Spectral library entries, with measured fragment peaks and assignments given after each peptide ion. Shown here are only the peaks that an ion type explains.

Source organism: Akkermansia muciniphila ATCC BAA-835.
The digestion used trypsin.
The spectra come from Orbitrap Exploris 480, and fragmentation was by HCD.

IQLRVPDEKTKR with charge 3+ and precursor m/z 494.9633
-----
101.071 , 49 (Imm-Q);
175.119 , 145 (y1);
225.123 , 48 (b2-NH3);
242.150 , 101 (b2);
266.681 , 66 (y4++);
322.197 , 452 (y5-H2O++);
331.203 , 319 (y5++);
437.240 , 57 (y7++);
457.266 , 76 (y11+++);
532.356 , 76 (y4);
564.827 , 96 (y9++);
610.405 , 51 (b5);
612.859 , 82 (y10-NH3++);
621.369 , 851 (y10++);
661.398 , 116 (y5);
676.393 , 100 (y11-H2O++);
676.886 , 330 (y11-NH3++);
685.399 , 999 (y11++);
776.429 , 44 (y6);
822.482 , 533 (b7);
873.477 , 63 (y7);
951.524 , 68 (b8)
-----
Assignment confidence: very high, 99%

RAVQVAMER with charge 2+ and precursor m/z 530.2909
-----
102.055 , 36 (Imm-E);
104.053 , 33 (Imm-M);
112.087 , 47 (Imm-R-NH3);
157.108 , 71 (y1-H2O);
158.092 , 49 (y1-NH3);
175.119 , 382 (y1);
211.118 , 29 (b2-NH3);
261.090 , 31 (int ME);
277.673 , 18 (b5++);
287.134 , 53 (y2-NH3);
313.193 , 36 (b6++);
418.173 , 78 (y3-NH3);
438.243 , 18 (b4-NH3);
455.272 , 43 (b4);
489.209 , 21 (y4-NH3);
506.241 , 58 (y4);
521.284 , 71 (p-H2O++);
521.777 , 999 (p-NH3++);
526.345 , 41 (a5);
537.313 , 19 (b5-NH3);
554.341 , 86 (b5);
597.385 , 30 (a6);
605.306 , 49 (y5);
608.348 , 47 (b6-NH3);
625.378 , 203 (b6);
728.424 , 70 (a7);
733.367 , 86 (y6);
756.417 , 171 (b7);
832.433 , 126 (y7);
857.465 , 140 (a8);
868.433 , 34 (b8-NH3);
885.462 , 320 (b8);
903.472 , 263 (y8)
-----
Assignment confidence: very high, 99%

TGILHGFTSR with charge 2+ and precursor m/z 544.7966
-----
110.071 , 186 (Imm-H);
159.076 , 65 (b2);
175.119 , 178 (y1);
223.155 , 34 (int LH-CO);
251.150 , 96 (int LH);
262.151 , 35 (y2);
272.160 , 377 (b3);
352.677 , 693 (y6++);
363.198 , 57 (y3);
385.244 , 42 (b4);
409.219 , 310 (y7++);
465.762 , 74 (y8++);
494.271 , 134 (y9++);
510.264 , 111 (y4);
522.303 , 99 (b5);
535.790 , 129 (p-H2O++);
567.288 , 999 (y5);
579.320 , 36 (b6);
704.346 , 954 (y6);
817.432 , 454 (y7);
930.515 , 46 (y8)
-----
Assignment confidence: very high, 99%

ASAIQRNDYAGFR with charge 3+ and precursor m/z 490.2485
-----
101.071 , 36 (Imm-Q);
112.087 , 31 (Imm-R-NH3);
120.081 , 112 (Imm-F);
131.081 , 350 (a2);
136.076 , 220 (Imm-Y);
141.065 , 72 (b2-H2O);
157.133 , 144 (int AI-CO);
158.092 , 58 (y1-NH3);
159.076 , 238 (b2);
175.119 , 210 (y1);
185.128 , 36 (int AI);
212.103 , 235 (b3-H2O);
230.113 , 52 (b3);
305.160 , 37 (y2-NH3);
362.181 , 46 (y3-NH3);
379.208 , 196 (y3);
450.246 , 328 (y4);
499.743 , 147 (y8++);
514.237 , 84 (int QRND);
554.768 , 108 (y9-H2O++);
555.261 , 194 (y9-NH3++);
563.773 , 706 (y9++);
613.309 , 309 (y5);
620.315 , 630 (y10++);
647.321 , 103 (y11-NH3++);
655.833 , 999 (y11++);
690.341 , 73 (y12-H2O++);
690.842 , 125 (y12-NH3++);
699.350 , 671 (y12++);
728.336 , 44 (y6);
842.380 , 86 (y7);
856.431 , 82 (b8);
981.457 , 36 (y8-NH3);
1109.522 , 53 (y9-NH3)
-----
Assignment confidence: very high, 99%

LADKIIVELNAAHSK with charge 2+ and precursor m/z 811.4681
-----
110.071 , 78 (Imm-H);
129.102 , 259 (y1-H2O);
157.133 , 29 (a2);
185.128 , 45 (b2);
225.098 , 18 (int HS);
234.145 , 61 (y2);
244.129 , 285 (int DK);
300.155 , 98 (b3);
315.166 , 53 (int ADK);
353.192 , 29 (y3-H2O);
357.214 , 46 (int DKI);
371.203 , 169 (y3);
410.240 , 50 (b4-H2O);
428.250 , 348 (b4);
442.240 , 77 (y4);
470.299 , 24 (int DKII);
523.324 , 160 (b5-H2O);
541.334 , 621 (b5);
626.423 , 39 (a6);
627.320 , 126 (y6);
654.418 , 287 (b6);
661.892 , 107 (y12++);
694.898 , 55 (b13++);
719.405 , 104 (y13++);
738.415 , 48 (b14++);
740.405 , 164 (y7);
753.486 , 142 (b7);
754.925 , 52 (y14++);
802.464 , 120 (p-H2O++);
851.432 , 39 (y8-H2O);
869.448 , 350 (y8);
882.529 , 58 (b8);
950.508 , 35 (y9-H2O);
968.515 , 618 (y9);
995.615 , 41 (b9);
1063.589 , 61 (y10-H2O);
1081.599 , 999 (y10);
1176.669 , 32 (y11-H2O);
1177.656 , 21 (y11-NH3);
1180.696 , 22 (b11);
1194.683 , 409 (y11);
1251.730 , 56 (b12);
1388.790 , 22 (b13);
1437.811 , 21 (y13)
-----
Assignment confidence: very high, 99%